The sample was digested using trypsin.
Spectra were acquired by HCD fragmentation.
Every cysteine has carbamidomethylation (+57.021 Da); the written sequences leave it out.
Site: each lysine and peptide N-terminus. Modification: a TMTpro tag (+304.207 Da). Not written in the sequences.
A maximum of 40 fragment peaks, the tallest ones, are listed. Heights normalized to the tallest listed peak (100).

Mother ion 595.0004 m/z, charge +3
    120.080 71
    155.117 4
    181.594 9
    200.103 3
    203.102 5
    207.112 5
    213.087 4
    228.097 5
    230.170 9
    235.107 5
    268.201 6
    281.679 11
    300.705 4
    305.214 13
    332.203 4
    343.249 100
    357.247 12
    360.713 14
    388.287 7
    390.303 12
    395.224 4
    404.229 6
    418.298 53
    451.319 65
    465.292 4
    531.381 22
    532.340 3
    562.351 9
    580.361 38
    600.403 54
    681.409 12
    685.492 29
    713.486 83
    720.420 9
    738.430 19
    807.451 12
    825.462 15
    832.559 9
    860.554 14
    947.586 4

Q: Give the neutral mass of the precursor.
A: Neutral mass = 3 × (m/z − 1.00728) = 1781.979 Da.

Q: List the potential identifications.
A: IIS[+79.9663]IFSGTEK
Certainty: high, 99%
Close rivals: -

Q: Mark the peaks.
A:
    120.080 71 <Imm-F>
    155.117 4 <unassigned>
    181.594 9 <unassigned>
    200.103 3 <unassigned>
    203.102 5 <unassigned>
    207.112 5 <int(FS-CO)>
    213.087 4 <unassigned>
    228.097 5 <unassigned>
    230.170 9 <unassigned>
    235.107 5 <int(FS)>
    268.201 6 <unassigned>
    281.679 11 <y2-H2O(2+)>
    300.705 4 <unassigned>
    305.214 13 <whole tag>
    332.203 4 <y3-H2O(2+)>
    343.249 100 <unassigned>
    357.247 12 <unassigned>
    360.713 14 <y4-H2O(2+)>
    388.287 7 <unassigned>
    390.303 12 <a1>
    395.224 4 <unassigned>
    404.229 6 <y5-H2O(2+)>
    418.298 53 <b1>
    451.319 65 <y1>
    465.292 4 <unassigned>
    531.381 22 <b2>
    532.340 3 <unassigned>
    562.351 9 <y2-H2O>
    580.361 38 <y2>
    600.403 54 <b3-H3PO4>
    681.409 12 <y3>
    685.492 29 <unassigned>
    713.486 83 <b4-H3PO4>
    720.420 9 <y4-H2O>
    738.430 19 <y4>
    807.451 12 <y5-H2O>
    825.462 15 <y5>
    832.559 9 <unassigned>
    860.554 14 <b5-H3PO4>
    947.586 4 <b6-H3PO4>

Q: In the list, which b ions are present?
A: b1 and b2.

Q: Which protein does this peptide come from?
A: Serine/threonine-protein kinase PAK 2 (Pak2, Q8CIN4), residues 53 to 62.

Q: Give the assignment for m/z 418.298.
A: That peak, m/z 418.298, is b1: the first residue (I), charge 1+.

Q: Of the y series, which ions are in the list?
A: y1, y2, y3, y4 and y5.